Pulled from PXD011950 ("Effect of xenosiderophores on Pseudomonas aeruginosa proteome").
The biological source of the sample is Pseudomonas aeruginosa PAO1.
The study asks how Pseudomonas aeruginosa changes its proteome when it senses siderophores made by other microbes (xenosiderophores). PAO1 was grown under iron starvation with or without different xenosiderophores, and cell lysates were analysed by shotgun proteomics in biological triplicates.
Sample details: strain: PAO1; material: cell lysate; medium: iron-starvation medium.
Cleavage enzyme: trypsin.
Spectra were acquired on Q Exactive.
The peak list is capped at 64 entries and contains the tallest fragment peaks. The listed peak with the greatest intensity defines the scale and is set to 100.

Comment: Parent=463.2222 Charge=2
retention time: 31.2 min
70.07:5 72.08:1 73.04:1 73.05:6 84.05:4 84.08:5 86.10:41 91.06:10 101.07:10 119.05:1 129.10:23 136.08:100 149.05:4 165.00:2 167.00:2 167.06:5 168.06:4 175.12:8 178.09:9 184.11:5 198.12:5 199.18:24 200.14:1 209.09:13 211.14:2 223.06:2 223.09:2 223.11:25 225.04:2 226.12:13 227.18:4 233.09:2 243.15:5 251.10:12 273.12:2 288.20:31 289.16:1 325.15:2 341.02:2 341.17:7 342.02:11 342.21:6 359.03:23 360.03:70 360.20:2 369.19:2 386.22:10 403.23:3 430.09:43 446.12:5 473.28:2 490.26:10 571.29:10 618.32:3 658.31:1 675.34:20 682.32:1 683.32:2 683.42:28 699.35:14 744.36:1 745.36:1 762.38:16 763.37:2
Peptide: YSGQSDIR 50%; alternatively YSGQSDLR 50%
The I/L forms fit the peaks equally well.
What each peak is under the best match: 175.12: y1 +R, 288.20: y2 +I, 403.23: y3 +D, 490.26: y4 +S, 618.32: y5 +Q, 675.34: y6 +G, 762.38: y7 +S, 251.10: b2 +YS, 658.31: y6-NH3, 744.36: y7-H2O, 233.09: b2-H2O, 223.11: a2, 273.12: int SGQ, 84.05: Q-NH3 immonium, 86.10: L/I immonium, 101.07: Q immonium, 136.08: Y immonium